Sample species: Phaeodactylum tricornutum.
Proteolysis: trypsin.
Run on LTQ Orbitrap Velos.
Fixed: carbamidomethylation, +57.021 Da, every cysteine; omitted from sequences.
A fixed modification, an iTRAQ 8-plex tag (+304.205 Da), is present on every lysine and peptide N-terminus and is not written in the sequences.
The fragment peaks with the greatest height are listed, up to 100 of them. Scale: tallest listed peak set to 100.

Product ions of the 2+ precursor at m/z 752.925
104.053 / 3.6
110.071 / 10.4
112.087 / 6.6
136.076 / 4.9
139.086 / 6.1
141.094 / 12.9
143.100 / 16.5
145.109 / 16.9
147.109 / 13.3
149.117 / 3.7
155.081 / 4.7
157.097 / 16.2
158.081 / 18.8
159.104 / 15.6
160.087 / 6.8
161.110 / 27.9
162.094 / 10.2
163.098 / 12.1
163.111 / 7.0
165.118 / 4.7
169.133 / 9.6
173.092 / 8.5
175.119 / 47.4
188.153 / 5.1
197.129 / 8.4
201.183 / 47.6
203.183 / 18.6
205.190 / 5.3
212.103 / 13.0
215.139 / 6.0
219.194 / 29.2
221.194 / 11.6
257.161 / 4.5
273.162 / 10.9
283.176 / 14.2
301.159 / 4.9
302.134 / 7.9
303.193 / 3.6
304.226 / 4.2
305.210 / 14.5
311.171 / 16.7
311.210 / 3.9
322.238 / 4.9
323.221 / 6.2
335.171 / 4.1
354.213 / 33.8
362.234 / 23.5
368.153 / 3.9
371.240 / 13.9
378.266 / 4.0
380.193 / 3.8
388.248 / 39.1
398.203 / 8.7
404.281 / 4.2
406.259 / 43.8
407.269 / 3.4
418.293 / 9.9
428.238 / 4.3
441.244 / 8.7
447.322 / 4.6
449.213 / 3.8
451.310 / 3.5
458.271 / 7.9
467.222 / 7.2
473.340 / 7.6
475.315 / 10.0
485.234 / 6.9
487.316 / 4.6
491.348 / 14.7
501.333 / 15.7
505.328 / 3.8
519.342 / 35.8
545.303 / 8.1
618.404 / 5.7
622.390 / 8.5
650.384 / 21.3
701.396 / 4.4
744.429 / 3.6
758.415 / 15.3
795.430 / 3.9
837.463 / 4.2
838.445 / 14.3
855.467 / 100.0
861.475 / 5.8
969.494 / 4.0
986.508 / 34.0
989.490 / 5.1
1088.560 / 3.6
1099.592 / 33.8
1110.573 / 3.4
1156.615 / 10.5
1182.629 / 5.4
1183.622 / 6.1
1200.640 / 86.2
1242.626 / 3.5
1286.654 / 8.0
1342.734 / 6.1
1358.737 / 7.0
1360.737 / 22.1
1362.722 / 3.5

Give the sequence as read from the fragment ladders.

Given a precursor m/z of 752.925 and a charge of 2+, the neutral mass equals 1503.835 Da.

y ladder as read from the C-terminus, with water plus a proton (19.018) as the base:
y1 175.119: +156.101 = R
y3 371.240: +196.121 = tentatively P + V, order unknown
y4 458.271: +87.031 = S
y5 545.303: +87.032 = S
y 701.396: +156.093 = tentatively R, or G + V, order unknown
y 758.415: +57.019 = G
y 855.467: +97.052 = P
y 986.508: +131.041 = M
y 1099.592: +113.084 = L/I
Interval from the last y ion to the full peptide (MH+): 405.25 = T with the terminal +304.21

b fragments, read from the N-terminus, starting with one proton (1.007):
b1 406.259: +405.252 = T with the terminal +304.21
b2 519.342: +113.083 = L/I
b3 650.384: +131.042 = M
b 861.475: +211.091 = tentatively N + P, order unknown

Given the precursor mass, the b ion at 861.475 and the y ion at 701.396 break bonds that are 57.02 apart: G
Given the precursor mass, the b ion at 861.475 and the y ion at 545.303 break bonds that are 99.07 apart: V

These singly charged ions give only part of the sequence: TLMPGGVSS{196.121}R. Each L may be isoleucine.

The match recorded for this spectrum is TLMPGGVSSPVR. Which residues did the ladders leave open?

The gap of 196.121 is PV, calculated 196.121.
Calculated mass 1503.839 Da; observed 1503.835 Da.

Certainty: confident, 99%
Explained peaks: 104.053 is M immonium, 112.087 is R-NH3 immonium, 175.119 is y(1), 212.103 is int(PGG), 257.161 is y(2)-NH3, 305.210 is cleaved tag, 311.171 is int(PGGV), 354.213 is y(3)-NH3, 371.240 is y(3), 378.266 is a(1), 398.203 is int(PGGVS), 406.259 is b(1), 428.238 is y(9)(2+), 441.244 is y(4)-NH3, 458.271 is y(4), 485.234 is int(PGGVSS), 491.348 is a(2), 501.333 is b(2)-H2O, 519.342 is b(2), 545.303 is y(5), 622.390 is a(3), 650.384 is b(3), 701.396 is y(7), 758.415 is y(8), 837.463 is y(9)-H2O, 838.445 is y(9)-NH3, 855.467 is y(9), 861.475 is b(6), 986.508 is y(10), 1099.592 is y(11)